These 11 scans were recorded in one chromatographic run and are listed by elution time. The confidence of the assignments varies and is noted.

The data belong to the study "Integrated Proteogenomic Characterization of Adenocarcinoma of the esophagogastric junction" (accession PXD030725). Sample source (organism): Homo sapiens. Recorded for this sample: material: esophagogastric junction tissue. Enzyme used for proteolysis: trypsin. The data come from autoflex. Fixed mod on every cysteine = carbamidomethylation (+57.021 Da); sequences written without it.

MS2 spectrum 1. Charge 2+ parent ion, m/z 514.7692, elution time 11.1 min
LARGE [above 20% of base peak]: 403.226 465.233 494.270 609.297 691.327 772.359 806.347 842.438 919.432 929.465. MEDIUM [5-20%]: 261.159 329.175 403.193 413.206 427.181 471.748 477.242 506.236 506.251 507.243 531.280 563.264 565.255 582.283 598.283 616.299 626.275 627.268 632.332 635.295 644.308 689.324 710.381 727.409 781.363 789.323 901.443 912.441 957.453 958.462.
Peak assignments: y2 +NK (261.159) | y4 +AA (403.226) | y5 +Q (531.280) | y6 +T (632.332) | y8 +D(-h2o)L (842.438) | y9 +S (929.465) | y9++ (465.233) | y7-H2O (727.409) | y8-NH3++ (413.206) | y9-NH3 (912.441) | b6-NH3 (609.297) | p-NH3++ (506.251)
Sequences that fit:
  VSD(-h2o)LTQAANK	45%
  VSDLT(-h2o)QAANK	15%

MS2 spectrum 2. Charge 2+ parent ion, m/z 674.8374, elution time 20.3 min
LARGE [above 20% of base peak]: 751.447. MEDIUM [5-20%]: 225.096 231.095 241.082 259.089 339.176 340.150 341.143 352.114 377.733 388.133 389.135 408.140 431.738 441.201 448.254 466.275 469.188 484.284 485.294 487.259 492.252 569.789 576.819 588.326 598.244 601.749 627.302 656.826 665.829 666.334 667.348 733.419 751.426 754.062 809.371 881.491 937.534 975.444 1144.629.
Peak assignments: y4 (484.284) | y7 +PGI (751.447) | y10++ +EEE (569.789) | b3 +(pyro)-EVE (340.150) | b4 +E (469.188) | b5 +E (598.244) | y4-H2O (466.275) | y8-H2O++ (431.738) | a4 (441.201) | p-H2O++ (665.829) | p-NH3++ (666.334) | int. HS (225.096) | int. EEE (388.133) | int. PGIHS (492.252)
Sequences that fit:
  (pyro)-EVEEEPGIHSLK	40%

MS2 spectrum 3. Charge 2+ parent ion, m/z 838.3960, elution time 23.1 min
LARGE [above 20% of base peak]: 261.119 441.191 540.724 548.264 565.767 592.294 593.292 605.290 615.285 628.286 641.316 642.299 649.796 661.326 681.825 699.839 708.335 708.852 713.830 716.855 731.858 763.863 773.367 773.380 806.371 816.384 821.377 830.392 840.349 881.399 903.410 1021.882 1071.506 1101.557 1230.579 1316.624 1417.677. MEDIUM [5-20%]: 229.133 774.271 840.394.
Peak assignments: y2 +QN (261.119) | y5 +TSV (548.264) | y6 +G (605.290) | y8 +PA (773.380) | y13++ (681.825) | b7 (816.384) | b8 +S (903.410) | b10 +PA (1071.506) | b12++ +GT (615.285) | b13 +S (1316.624) | b14++ +V (708.335) | b6-H2O (661.326) | b13-H2O++ (649.796) | b15-NH3++ (763.863)
Sequences that fit:
  VDVYTTHSPAGTSVQN	99%
Order not fixed by the main ion series: V1-V3, Y4-H7, P9-A10, Q15-N16

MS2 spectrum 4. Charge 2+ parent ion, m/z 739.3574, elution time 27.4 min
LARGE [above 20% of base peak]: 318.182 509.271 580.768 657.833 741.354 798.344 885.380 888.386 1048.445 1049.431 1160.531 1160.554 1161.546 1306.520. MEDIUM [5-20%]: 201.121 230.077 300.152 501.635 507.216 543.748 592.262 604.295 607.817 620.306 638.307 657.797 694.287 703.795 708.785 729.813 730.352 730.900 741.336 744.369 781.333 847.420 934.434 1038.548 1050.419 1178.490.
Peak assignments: none
Sequences that fit: unknown

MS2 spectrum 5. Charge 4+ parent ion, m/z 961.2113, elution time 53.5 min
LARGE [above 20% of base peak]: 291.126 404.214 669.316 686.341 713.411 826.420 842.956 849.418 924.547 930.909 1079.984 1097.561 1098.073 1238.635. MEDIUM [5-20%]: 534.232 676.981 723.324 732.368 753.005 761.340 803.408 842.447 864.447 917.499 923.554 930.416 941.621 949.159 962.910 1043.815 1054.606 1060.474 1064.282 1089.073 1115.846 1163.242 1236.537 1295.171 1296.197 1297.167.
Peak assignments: y6 (713.411) | y8 +PL (923.554) | y15++ (842.447) | b18++ (930.416) | b21++ +PAM (1079.984) | b30+++ (1043.815) | y15++ iso1 (842.956)
Sequences that fit:
  HHPSNKEEEGLAN(deam)GSAAEPAMPNTYGVEPLPQEVLK	45%
  HHPSN(deam)KEEEGLANGSAAEPAMPNTYGVEPLPQEVLK	5%

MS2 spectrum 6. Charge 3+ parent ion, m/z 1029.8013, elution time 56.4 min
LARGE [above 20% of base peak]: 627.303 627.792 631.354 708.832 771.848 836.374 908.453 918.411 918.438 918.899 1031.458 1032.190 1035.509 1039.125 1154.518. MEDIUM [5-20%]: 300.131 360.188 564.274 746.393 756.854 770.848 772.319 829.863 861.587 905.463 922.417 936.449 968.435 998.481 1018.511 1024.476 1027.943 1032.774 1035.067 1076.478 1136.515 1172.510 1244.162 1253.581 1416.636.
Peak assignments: y6 (631.354) | y8 +YN (908.453) | y10 +N(deam)M (1154.518) | y11 +V (1253.581) | y11++ (627.303) | y12 +Y (1416.636) | y12++ (708.832) | y18++ (1076.478) | b10 (936.449) | b11 +V (1035.509) | y10-H2O (1136.515) | b3-H2O (360.188) | b10-H2O (918.438)
Sequences that fit:
  ITYGQGSGTAVYNNNMYVN(deam)MYNTGNIAR	85%
Order not fixed by the main ion series: I1-A10, Y12-M16, N19-M20, Y21-N22, T23-R28

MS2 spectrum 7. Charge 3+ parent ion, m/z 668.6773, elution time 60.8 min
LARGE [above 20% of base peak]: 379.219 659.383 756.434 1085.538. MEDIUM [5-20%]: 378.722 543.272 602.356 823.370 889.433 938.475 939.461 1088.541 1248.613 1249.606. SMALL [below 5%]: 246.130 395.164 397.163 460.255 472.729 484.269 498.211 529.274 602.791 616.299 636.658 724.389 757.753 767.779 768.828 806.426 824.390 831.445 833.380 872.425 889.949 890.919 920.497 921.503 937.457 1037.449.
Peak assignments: y5 (602.356) | y6 +G (659.383) | y7 +P (756.434) | y7++ (378.722) | y8++ +Y (460.255) | y15++ (889.433) | b8 (938.475) | b9 +F (1085.538) | b9++ (543.272) | b10 +Y (1248.613) | y16-NH3++ (937.457) | int. VCH (397.163) | int. CHVT (498.211) | b10 iso1 (1249.606)
Sequences that fit:
  LLVCHVTDFYPGSIQVR	90%
Order not fixed by the main ion series: V3-D8, S13-R17

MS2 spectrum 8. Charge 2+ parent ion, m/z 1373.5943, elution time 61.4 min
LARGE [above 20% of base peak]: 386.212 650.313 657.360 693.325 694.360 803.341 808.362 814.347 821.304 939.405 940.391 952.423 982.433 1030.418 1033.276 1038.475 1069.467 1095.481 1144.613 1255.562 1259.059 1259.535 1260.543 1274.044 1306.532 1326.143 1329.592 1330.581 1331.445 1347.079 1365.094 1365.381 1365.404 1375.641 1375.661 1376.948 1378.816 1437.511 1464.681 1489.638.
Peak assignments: y3 +RPN (386.212) | y6 +SGY (693.325) | y7 +D (808.362) | y8 +M (939.405) | y9 +V (1038.475) | y10 +G (1095.481) | y12 +AY (1329.592) | b10 (982.433) | b24++ (1259.059) | p-NH3++ (1365.094)
Sequences that fit:
  LSGNMFSTGSGNTYAYGVMDSGYRPN	90%
Order not fixed by the main ion series: L1-S10, G11-Y14, A15-Y16, S21-Y23, P25-N26

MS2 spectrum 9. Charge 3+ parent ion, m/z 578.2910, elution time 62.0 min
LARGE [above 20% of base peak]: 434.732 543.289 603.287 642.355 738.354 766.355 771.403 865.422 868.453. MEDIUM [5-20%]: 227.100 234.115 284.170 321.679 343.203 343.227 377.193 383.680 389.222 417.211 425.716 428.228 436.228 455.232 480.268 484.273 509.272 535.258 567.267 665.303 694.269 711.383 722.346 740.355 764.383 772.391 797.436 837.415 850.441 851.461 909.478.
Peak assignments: y2 +HK (284.170) | y5 +TGT (543.289) | y6 +V (642.355) | y6++ (321.679) | y7 +E (771.403) | y8 +P (868.453) | y8++ (434.732) | y9++ +V (484.273) | b4 (417.211) | b5 +W (603.287) | b6 +Y (766.355) | b7 +V (865.422) | y7-H2O++ (377.193) | y8-H2O (850.441) | y8-H2O++ (425.716)
Sequences that fit:
  T(-h2o)FSVWYVPEVTGTHK	50%
  TFS(-h2o)VWYVPEVTGTHK	35%

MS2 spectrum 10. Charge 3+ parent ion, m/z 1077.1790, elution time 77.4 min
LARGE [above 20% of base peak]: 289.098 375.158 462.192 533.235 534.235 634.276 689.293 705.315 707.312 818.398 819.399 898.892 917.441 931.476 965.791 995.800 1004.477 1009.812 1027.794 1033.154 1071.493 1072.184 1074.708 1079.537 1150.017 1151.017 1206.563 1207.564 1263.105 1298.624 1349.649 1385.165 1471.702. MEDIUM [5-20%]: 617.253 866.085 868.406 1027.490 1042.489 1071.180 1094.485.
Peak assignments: y4 (375.158) | y5 +S (462.192) | y6 +A (533.235) | y7 +T (634.276) | y8 +A (705.315) | y9 +L (818.398) | y10 +L (931.476) | b2 +CQ (289.098) | b20++ (1150.017) | b21++ +L (1206.563) | b22++ +L (1263.105) | b23++ +A (1298.624) | y7-NH3 (617.253) | p-H2O+++ (1071.180) | p-NH3+++ (1071.493)
Sequences that fit:
  CQFGLAQECLHHAQDYGGLLLLATASGNAN	90%
Order not fixed by the main ion series: C1-Q2, F3-L20, G27-N30

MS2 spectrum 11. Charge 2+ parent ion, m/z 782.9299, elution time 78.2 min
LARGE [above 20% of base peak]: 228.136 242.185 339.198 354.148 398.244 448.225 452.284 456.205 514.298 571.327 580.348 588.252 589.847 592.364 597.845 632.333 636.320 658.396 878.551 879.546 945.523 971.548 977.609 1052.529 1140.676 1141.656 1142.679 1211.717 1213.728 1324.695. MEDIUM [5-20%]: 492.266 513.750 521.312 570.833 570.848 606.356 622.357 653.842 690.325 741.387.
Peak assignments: y3 +MGF (354.148) | y5 +YA (588.252) | b2 +LK (242.185) | b8 (878.551) | b9 +V (977.609) | b10 +Y (1140.676) | b10++ (570.848) | b11 +A (1211.717) | b11++ (606.356) | b11-NH3++ (597.845) | int. PQLL (452.284) | int. PQLLQ (580.348)
Sequences that fit:
  LKPQLLQGVYAMGF	65%